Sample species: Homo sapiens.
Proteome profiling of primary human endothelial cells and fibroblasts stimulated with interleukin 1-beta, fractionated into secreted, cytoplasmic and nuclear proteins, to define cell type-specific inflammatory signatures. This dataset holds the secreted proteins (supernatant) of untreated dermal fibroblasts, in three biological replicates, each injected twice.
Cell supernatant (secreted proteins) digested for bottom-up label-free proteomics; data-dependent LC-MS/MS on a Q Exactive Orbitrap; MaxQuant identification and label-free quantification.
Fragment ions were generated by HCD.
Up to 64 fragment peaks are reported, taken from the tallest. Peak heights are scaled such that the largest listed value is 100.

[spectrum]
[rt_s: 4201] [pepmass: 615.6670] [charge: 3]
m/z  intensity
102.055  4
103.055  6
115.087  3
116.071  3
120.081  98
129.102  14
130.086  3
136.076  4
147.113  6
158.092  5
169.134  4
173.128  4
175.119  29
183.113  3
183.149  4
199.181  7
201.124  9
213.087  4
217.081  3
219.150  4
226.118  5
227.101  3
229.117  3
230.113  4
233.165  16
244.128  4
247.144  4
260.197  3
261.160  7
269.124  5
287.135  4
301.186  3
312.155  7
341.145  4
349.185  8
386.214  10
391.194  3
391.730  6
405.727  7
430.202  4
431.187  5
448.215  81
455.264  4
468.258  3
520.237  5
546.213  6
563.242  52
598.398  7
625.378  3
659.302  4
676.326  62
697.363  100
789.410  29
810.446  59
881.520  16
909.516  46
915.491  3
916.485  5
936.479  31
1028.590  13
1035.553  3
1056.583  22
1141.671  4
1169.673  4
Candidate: TQRPVDIVFLLDGSER - 0.99
Modifications: none; Calculated mass: 1843.9792 Da; Mass error: -0.0 ppm; Share of listed intensity explained: 87%; Cleavages seen: 11 of 15; Source protein: Collagen alpha-2(VI) chain (COL6A2, P12110); Position in protein: 828-843; Precursor neutral mass: 1843.979 Da; Residues whose order the peaks leave open: T1-Q2, P4-D6, S14-E15
Labelled peaks: imm(E) at 102.06; imm(F) at 120.08; y1-NH3+ at 158.09; y1+ at 175.12; int. DI-CO at 201.12; b2-NH3+ at 213.09; int. SE at 217.08; int. VF-CO at 219.15; int. DI at 229.12; b2+ at 230.11; int. FL-CO at 233.17; int. VF at 247.14; int. FL at 261.16; y2-NH3+ at 287.14; int. PVD at 312.16; b6++ at 349.19; b3+ at 386.21; y3+ at 391.19; b7++ at 405.73; y4-H2O+ at 430.20; y4-NH3+ at 431.19; y4+ at 448.22; b8++ at 455.26; int. RPVD at 468.26; y5-NH3+ at 546.21; y5+ at 563.24; y6-NH3+ at 659.30; y6+ at 676.33; b6+ at 697.36; y7+ at 789.41; b7+ at 810.45; a8+ at 881.52; b8+ at 909.52; y8+ at 936.48; a9+ at 1028.59; y9+ at 1035.55; b9+ at 1056.58; a10+ at 1141.67; b10+ at 1169.67